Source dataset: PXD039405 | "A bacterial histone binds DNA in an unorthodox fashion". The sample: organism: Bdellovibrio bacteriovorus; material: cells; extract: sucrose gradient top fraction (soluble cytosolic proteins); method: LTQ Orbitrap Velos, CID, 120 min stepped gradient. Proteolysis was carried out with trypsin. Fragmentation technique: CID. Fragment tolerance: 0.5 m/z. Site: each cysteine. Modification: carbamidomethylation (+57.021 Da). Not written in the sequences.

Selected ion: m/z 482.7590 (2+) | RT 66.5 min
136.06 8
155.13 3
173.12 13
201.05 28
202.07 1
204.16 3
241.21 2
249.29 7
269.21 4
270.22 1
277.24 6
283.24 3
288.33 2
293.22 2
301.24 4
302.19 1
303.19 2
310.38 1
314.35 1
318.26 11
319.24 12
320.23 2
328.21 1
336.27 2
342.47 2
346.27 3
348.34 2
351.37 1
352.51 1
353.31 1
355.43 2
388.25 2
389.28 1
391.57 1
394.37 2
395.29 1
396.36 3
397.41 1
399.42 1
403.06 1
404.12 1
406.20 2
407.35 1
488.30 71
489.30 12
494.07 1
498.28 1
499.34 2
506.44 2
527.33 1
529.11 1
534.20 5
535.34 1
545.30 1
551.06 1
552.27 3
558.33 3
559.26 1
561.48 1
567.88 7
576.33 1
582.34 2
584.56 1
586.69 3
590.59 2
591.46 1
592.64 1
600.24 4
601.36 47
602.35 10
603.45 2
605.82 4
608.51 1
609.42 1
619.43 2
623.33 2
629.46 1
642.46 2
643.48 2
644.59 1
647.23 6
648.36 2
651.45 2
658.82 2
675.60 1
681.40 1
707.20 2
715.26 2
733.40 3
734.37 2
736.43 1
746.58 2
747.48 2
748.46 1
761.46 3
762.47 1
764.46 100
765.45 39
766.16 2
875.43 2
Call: AEYLGLNGK (prob. 0.99)
Mods: none | Elemental formula: C43H69N11O14 | Mass error: +0.9 ppm | Matched intensity: 69% | Bond coverage: 6 of 8 | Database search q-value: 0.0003 | Order not shown by the fragments: A1-E2, G8-K9
Peak assignments:
* 136.06 = Y immonium
* 173.12 = a2
* 201.05 = b2
* 204.16 = y2
* 318.26 = y3
* 346.27 = b3-H2O
* 488.30 = y5
* 489.30 = y5 isotope
* 534.20 = b5
* 535.34 = b5 isotope
* 601.36 = y6
* 602.35 = y6 isotope
* 647.23 = b6
* 648.36 = b6 isotope
* 733.40 = a7
* 747.48 = y7-NH3
* 748.46 = y7-NH3 isotope
* 761.46 = b7
* 762.47 = b7 isotope
* 764.46 = y7
* 765.45 = y7 isotope